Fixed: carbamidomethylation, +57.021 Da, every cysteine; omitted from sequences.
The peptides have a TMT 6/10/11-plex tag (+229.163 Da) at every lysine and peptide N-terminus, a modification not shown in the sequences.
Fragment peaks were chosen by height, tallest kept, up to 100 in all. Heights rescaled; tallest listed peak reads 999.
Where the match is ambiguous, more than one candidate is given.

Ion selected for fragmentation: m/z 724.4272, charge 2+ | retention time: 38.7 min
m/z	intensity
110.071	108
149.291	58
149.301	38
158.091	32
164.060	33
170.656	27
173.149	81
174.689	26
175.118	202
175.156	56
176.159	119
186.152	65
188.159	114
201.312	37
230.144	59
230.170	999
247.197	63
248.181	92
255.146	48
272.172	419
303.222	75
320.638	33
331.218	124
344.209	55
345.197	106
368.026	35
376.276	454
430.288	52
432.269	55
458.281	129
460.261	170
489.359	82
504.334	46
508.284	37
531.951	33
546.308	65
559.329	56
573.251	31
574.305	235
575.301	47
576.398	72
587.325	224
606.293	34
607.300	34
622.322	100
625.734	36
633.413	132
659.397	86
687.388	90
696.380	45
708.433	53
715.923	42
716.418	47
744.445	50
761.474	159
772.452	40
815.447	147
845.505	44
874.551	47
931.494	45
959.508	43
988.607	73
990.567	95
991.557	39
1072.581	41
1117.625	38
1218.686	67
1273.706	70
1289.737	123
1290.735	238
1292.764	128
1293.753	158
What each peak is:
- y(1) +K, 376.28
- y(2) +I, 489.36
- y(3) +S, 576.40
- y(4) +G, 633.41
- y(5) +Q, 761.47
- y(6) +I, 874.55
- y(7) +N, 988.61
- y(8) +E, 1117.63
- y(8) 2+, 559.33
- b(1) +T, 331.22
- b(2) +E, 460.26
- b(3) +N, 574.31
- b(4) +I, 687.39
- b(5) +Q, 815.45
- b(7) +GS, 959.51
- b(8) +I, 1072.58
- y(5)-NH3, 744.45
- a(1), 303.22
- a(2), 432.27
- a(3), 546.31
- a(4), 659.40
- precursor-NH3 2+, 715.92
- tag ion, 230.17
- precursor-NH3 2+ isotope, 716.42
Candidate: TENIQGSIK
Est. probability: 99%
Formula: C57[13C]8H112N14[15N]2O20 | Calculated mass: 1446.8448 Da | Matched intensity: 47% | Cleavages seen: 8 of 8 | Stretches of unproven order: none

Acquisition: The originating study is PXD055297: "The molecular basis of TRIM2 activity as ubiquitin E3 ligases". Species listed for the study: Homo sapiens and Mus musculus. Conditions of this sample: method: TMT isobaric labelling, high pH reversed-phase fractionation, nanoLC-MS/MS DDA; fraction: fraction 11. Proteolysis was carried out with trypsin. The method of fragmentation was HCD.